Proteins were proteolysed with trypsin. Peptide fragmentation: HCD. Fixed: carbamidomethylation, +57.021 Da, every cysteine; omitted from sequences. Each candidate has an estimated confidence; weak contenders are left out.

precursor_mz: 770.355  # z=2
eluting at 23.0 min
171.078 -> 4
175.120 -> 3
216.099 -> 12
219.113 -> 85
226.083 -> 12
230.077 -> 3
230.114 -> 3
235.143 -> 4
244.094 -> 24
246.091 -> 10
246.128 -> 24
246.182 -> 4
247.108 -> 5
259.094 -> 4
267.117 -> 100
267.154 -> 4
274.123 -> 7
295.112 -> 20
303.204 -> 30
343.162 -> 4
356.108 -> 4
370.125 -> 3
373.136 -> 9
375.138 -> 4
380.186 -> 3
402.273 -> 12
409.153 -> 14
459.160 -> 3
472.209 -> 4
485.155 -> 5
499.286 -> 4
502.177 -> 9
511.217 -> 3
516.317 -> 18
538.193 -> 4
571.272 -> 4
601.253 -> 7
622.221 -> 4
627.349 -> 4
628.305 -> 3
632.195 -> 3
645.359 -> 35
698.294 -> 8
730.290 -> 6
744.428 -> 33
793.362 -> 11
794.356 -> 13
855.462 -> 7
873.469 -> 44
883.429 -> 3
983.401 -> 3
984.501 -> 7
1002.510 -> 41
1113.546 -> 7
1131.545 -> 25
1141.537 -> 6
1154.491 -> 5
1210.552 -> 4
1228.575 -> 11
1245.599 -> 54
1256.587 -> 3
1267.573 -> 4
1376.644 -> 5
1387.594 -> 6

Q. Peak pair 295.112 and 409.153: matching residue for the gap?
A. gap=114.041; residue=asparagine (N); residue mass=114.043

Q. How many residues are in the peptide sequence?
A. 13 residues.

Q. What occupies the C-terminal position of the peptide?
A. The residue is lysine (K).

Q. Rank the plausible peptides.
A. YMNEEEVENVGVK
Conf.: 99%

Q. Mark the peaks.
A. 267.117 is a2+, 1245.599 is y11+, 873.469 is y8+, 1002.510 is y9+, 645.359 is y6+, 744.428 is y7+, 303.204 is y3+, 1131.545 is y10+, 244.094 is NE internal, 295.112 is b2+, 516.317 is y5+, 409.153 is b3+, 402.273 is y4+, 216.099 is NE-CO internal, 226.083 is NE-H2O internal, 1228.575 is y11-NH3+, 246.091 is MN internal, 502.177 is NEEE internal, 373.136 is NEE internal, 984.501 is y9-H2O+, 1113.546 is y10-H2O+, 855.462 is y8-H2O+, 1376.644 is y12+, 627.349 is y6-H2O+, 499.286 is y5-NH3+, 343.162 is VEN internal, 472.209 is EVEN internal, 259.094 is EE internal, 538.193 is b4+, 246.182 is y2+

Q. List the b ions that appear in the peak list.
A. b2, b3 and b4.

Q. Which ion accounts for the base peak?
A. It is a2+ at m/z 267.117: the first 2 residues (YM), charge 1+, minus CO.

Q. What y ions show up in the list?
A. y2, y3, y4, y5, y6, y7, y8, y9, y10, y11 and y12.

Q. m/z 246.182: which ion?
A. For m/z 246.182, the assignment is y2+: the last 2 residues (VK), charge 1+.